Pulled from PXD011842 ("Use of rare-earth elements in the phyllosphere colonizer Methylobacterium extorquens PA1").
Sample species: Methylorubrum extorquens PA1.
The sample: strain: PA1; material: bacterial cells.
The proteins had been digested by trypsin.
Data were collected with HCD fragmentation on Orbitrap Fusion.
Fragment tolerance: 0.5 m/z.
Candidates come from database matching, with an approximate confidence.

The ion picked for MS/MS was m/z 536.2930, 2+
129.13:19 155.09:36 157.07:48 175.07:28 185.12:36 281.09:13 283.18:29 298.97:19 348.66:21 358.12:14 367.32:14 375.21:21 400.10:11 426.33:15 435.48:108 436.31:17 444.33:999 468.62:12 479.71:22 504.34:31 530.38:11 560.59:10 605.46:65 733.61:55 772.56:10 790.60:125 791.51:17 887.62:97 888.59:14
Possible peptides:
* LAPGQTETVR, probability 99%
Chemical formula: C45H78N14O16 | Calculated mass: 1070.5720 Da | Precursor mass error: -0.5 ppm | Bond coverage: 8 of 9 | Source protein: GTPase HflX (hflX, A0A2N9AQC5) | Location: 42-51 | Measured neutral mass: 1070.571 Da | Residues the ladder does not order: T8-V9
Peak assignments: {"175.07": "y1", "185.12": "b2", "375.21": "y3", "435.48": "y8-H2O²⁺", "444.33": "y8²⁺", "479.71": "y9²⁺", "504.34": "y4", "605.46": "y5", "733.61": "y6", "790.60": "y7", "791.51": "y7 13C", "887.62": "y8", "888.59": "y8 13C"}